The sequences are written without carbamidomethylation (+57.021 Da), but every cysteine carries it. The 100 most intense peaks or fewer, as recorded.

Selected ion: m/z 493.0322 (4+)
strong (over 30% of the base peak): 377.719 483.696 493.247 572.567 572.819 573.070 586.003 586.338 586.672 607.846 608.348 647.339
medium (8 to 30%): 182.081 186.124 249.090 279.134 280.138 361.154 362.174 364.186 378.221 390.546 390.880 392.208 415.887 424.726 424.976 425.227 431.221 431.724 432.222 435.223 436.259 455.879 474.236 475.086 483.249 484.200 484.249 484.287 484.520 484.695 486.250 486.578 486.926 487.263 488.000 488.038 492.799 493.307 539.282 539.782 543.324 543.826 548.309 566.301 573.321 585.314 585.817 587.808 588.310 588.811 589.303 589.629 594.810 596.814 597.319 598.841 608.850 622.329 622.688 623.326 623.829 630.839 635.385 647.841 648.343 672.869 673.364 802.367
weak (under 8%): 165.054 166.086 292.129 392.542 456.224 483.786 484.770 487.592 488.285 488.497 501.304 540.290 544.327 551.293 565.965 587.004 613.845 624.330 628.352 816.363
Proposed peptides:
- NVIGRLKSDDKELSGKPL: 90%
Mods: none
Monoisotopic mass: 1968.1004 Da
Precursor mass error: -0.4 ppm
Matched intensity: 17%
Backbone bonds with an ion: 6 of 17
Source protein: Elongation factor Tu, chloroplastic (CHLRE_12g516200v5, A8JHX9)
Position in protein: 302-319
Order taken from the database: N1-V2, G4-K7, D9-K11, E12-L13, S14-L18
Peak identities:
186.124: a2
484.770: y9-H2O++
501.304: y5
548.309: y15+++
551.293: y10++
586.003: y16+++
586.338: y16+++ M+1
586.672: y16+++ M+2
587.004: y16+++ M+3
594.810: y11++
613.845: b11++

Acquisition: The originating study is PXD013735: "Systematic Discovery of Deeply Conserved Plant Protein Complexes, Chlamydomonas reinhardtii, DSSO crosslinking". Sample organism: Chlamydomonas reinhardtii. Sample details: run type: fraction series; strain: UTEX 90; material: whole-cell native extract; treatment: DSSO crosslinking (0.5 mM, 1 hour); extract: size exclusion chromatography fraction of native extract; fraction: SEC fraction 14. Enzyme: chymotrypsin. Precursors were fragmented using CID; instrument: Orbitrap Fusion Lumos.